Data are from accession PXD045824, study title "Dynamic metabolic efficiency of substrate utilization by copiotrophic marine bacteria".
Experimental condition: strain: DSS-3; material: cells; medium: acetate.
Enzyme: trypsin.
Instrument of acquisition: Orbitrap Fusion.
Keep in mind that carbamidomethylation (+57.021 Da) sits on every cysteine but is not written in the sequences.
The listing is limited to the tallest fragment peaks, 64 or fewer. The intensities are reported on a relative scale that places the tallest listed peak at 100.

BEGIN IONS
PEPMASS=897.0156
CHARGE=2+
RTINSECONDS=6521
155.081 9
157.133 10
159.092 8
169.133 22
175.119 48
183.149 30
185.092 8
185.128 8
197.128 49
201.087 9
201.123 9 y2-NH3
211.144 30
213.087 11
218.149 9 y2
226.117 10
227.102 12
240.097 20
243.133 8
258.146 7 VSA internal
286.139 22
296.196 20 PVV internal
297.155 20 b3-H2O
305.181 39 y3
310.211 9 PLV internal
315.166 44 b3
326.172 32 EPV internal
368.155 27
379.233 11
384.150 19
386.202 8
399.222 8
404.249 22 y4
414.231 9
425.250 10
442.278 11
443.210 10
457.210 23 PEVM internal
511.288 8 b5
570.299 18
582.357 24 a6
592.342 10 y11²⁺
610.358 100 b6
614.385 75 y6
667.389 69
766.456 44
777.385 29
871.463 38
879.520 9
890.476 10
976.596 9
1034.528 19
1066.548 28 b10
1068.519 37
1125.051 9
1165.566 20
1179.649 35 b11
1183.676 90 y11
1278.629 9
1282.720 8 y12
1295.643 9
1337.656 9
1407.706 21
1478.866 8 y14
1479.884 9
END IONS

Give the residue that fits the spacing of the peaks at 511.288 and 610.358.
Measured gap 99.070 versus residue mass 99.068: a match to valine (V).

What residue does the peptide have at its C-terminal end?
Lysine (K).

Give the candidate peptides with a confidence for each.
{"KGEPVVPEVMIPLVSAK": 0.99}

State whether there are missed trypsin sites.
1 in total, after K1.

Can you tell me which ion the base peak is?
mz=610.358; ion=b6; description=the first 6 residues (KGEPVV), charge 1+

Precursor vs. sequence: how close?
Compared with the calculated m/z (897.0157), the error amounts to -0.1 ppm.

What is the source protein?
Pyruvate, phosphate dikinase (ppdK, Q5LTQ4, Ruegeria pomeroyi), residues 664 to 680.